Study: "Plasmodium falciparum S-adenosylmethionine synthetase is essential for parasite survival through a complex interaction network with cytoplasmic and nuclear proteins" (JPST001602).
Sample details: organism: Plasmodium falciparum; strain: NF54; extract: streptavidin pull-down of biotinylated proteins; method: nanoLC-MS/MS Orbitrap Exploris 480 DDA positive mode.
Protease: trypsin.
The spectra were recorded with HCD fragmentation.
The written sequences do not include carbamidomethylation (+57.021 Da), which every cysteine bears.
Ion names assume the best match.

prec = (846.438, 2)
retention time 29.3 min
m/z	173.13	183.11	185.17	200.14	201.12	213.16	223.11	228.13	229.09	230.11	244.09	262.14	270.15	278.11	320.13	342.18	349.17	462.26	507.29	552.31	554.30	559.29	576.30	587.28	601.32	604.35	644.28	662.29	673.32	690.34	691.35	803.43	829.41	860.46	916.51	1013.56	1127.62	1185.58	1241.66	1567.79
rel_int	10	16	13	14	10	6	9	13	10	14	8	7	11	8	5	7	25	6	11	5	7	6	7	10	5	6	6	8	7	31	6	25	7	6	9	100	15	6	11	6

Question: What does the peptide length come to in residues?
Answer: Length: 15 residues.

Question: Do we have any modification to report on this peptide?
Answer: No modification to report.

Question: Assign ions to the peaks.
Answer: [(173.13, "a2+"), (183.11, "b2-H2O+"), (200.14, "IN-CO internal"), (201.12, "b2+"), (228.13, "IN internal"), (229.09, "NN internal"), (262.14, "y2+"), (270.15, "b3-H2O+"), (278.11, "YN internal"), (342.18, "INN internal"), (349.17, "y3+"), (462.26, "y4+"), (507.29, "y9++"), (552.31, "PIINN internal"), (576.30, "y5+"), (662.29, "b6-NH3+"), (673.32, "y6-NH3+"), (690.34, "y6+"), (803.43, "y7+"), (916.51, "y8+"), (1013.56, "y9+"), (1127.62, "y10+"), (1241.66, "y11+")]

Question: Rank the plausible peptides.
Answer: LSSYNNPIINNISDK, probability 0.99

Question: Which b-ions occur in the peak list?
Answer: b2.